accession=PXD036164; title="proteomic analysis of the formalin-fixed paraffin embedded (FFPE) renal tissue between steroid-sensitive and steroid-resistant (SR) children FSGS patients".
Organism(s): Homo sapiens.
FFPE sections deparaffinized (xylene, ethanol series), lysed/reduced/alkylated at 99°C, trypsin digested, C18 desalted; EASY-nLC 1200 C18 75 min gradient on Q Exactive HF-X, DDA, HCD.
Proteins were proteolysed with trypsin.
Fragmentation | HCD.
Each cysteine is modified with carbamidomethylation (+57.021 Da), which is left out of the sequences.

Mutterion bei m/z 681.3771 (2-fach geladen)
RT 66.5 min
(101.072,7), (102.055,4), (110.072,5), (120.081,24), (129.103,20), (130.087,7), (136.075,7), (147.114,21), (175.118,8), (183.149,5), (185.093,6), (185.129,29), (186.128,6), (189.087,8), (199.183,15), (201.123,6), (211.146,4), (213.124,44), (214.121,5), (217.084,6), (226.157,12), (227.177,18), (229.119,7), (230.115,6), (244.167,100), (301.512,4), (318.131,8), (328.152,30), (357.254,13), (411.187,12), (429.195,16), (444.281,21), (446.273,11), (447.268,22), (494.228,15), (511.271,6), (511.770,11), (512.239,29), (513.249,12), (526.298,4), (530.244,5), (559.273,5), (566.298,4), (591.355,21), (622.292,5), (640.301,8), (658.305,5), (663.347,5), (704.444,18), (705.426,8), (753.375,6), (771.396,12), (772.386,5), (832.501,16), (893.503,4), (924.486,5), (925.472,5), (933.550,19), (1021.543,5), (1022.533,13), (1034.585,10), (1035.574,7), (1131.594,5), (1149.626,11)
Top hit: [+27.9949]-AIDTTQLFSLPK (90%)
PTMs: formylation on the N-terminus; Chemical formula: C62H100N14O20; Theoretical neutral mass: 1360.7238 Da; Error: +11.6 ppm; Bond coverage: 10 of 11; Measured neutral mass: 1360.740 Da
Identified fragments: [(101.072, "Q immonium"), (120.081, "F immonium"), (129.103, "y1-H2O"), (130.087, "y1-NH3"), (147.114, "y1"), (183.149, "int. LP-CO"), (185.129, "a2"), (189.087, "int. DT-CO"), (201.123, "int. SL"), (211.146, "int. LP"), (213.124, "b2"), (217.084, "int. DT"), (226.157, "y2-H2O"), (229.119, "int. ID"), (230.115, "int. TQ"), (244.167, "y2"), (318.131, "int. DTT"), (328.152, "b3"), (357.254, "y3"), (411.187, "b4-H2O"), (429.195, "b4"), (444.281, "y4"), (512.239, "b5-H2O"), (530.244, "b5"), (566.298, "y10-H2O++"), (591.355, "y5"), (640.301, "b6-H2O"), (658.305, "b6"), (704.444, "y6"), (753.375, "b7-H2O"), (771.396, "b7"), (832.501, "y7"), (933.550, "y8"), (1034.585, "y9"), (1131.594, "y10-H2O"), (1149.626, "y10")]